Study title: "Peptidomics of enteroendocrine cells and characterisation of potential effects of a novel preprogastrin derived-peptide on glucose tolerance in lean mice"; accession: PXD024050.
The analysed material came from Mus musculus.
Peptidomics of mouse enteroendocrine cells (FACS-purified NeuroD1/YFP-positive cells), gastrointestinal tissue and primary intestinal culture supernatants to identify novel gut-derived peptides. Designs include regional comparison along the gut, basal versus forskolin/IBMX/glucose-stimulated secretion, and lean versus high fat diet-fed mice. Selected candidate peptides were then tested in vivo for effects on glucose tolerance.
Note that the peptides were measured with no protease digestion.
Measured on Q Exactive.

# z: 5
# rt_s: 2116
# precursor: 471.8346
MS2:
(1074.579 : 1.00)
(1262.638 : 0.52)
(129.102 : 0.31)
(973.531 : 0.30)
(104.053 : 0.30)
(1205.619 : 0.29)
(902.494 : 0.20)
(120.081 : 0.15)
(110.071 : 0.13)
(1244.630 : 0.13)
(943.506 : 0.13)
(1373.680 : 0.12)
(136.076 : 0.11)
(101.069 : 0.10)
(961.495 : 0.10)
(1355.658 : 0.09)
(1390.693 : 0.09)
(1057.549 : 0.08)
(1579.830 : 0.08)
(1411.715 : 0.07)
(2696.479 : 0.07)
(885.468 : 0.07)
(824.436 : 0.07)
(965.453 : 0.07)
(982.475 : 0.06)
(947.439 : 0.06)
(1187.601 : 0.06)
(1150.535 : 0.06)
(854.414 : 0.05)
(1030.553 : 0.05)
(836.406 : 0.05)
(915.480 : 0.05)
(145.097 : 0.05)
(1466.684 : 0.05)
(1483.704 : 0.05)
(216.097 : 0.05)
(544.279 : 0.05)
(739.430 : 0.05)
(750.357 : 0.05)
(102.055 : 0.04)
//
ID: MGTNKFASQQGMTAYGTRRHL, probability 0.90
Modifications: none; Molecular formula: C99H159N33O30S2; Calculated monoisotopic mass: 2354.1372 Da; Explained intensity: 72%; Protein match: Calponin-1 (Cnn1, Q08091); Protein positions: 168-188; Taxon: Mus musculus; Observed mass: 2354.137 Da; Order not shown by the fragments: M1-A7, S8-Q9, G16-L21
Assignments: y(6) = 739.430; y(7) = 902.494; y(8) = 973.531; y(9) = 1074.579; y(10) = 1205.619; y(11) = 1262.638; y(12) = 1390.693; b(7) = 750.357; b(9) = 965.453; b(11) = 1150.535; y(7)-NH3 = 885.468; y(9)-NH3 = 1057.549; y(10)-H2O = 1187.601; y(11)-H2O = 1244.630; y(12)-NH3 = 1373.680; b(9)-H2O = 947.439; TN internal = 216.097; Imm-M = 104.053; Imm-H = 110.071; Imm-F = 120.081; Imm-Y = 136.076